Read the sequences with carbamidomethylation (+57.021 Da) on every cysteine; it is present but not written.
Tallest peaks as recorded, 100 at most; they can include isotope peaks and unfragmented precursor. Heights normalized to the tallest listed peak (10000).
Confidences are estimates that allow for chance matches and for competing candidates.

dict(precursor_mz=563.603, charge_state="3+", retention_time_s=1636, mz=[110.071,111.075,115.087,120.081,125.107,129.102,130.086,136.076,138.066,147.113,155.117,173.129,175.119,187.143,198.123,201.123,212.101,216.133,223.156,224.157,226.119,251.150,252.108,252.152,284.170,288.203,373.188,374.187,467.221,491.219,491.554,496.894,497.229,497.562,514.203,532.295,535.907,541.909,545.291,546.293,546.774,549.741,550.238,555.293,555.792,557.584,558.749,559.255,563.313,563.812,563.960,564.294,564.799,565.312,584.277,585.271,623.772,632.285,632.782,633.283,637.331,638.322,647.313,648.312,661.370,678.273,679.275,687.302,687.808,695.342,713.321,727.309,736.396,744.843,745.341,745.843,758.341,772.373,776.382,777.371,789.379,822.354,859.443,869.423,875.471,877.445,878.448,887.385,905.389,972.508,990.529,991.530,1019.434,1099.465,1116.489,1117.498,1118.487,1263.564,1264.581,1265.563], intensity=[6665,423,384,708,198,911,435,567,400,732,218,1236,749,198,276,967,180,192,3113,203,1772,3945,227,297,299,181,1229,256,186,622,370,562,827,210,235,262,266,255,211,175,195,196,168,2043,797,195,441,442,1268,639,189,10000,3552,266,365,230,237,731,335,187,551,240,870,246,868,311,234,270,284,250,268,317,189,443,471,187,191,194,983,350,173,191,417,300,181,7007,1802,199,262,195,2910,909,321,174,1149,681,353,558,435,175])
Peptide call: LSPQFPNEEDTFHK - almost certain, 99%
Modified residues: none
Molecular formula: C76H109N19O25
Calculated monoisotopic mass: 1687.7842 Da
Share of listed intensity explained: 34%
Cleavages seen: 9 of 13
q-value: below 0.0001
Neutral mass: 1687.787 Da
Annotated peaks:
mz,ion
110.071,H immonium
111.075,H immonium iso1
120.081,F immonium
129.102,y1-H2O
130.086,y1-NH3
147.113,y1
173.129,a2
201.123,b2
284.170,y2
373.188,int PQF
496.894,y12 3+
497.229,y12 3+ iso1
497.562,y12 3+ iso2
532.295,y4
549.741,y9-H2O 2+
550.238,y9-H2O 2+ iso1
555.293,b5-H2O
558.749,y9 2+
559.255,y9 2+ iso1
584.277,int PQFPN
623.772,y10-NH3 2+
632.285,y10 2+
632.782,y10 2+ iso1
633.283,y10 2+ iso2
647.313,y5
648.312,y5 iso1
687.302,y11-H2O 2+
687.808,y11-NH3 2+
713.321,int PQFPNE
744.843,y12 2+
745.341,y12 2+ iso1
745.843,y12 2+ iso2
758.341,y6-H2O
887.385,y7-H2O
905.389,y7
1019.434,y8
1099.465,y9-NH3
1116.489,y9
1117.498,y9 iso1
1263.564,y10
Probable co-eluting peptide: HLTDEMLLR/2 at m/z 564.30, with y1 175.119, b2 251.150, y2 288.203, b4 467.221, y5 661.370, b6 727.309, y7 877.445, y8 990.529

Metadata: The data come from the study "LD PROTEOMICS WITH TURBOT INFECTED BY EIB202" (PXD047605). The analysed material came from Scophthalmus maximus. Experimental condition: material: liver lipid droplets; time: 48 hours post-injection; treatment: PBS injection (control). The sample was digested using trypsin. Spectra were acquired by HCD fragmentation; the instrument was Q Exactive HF.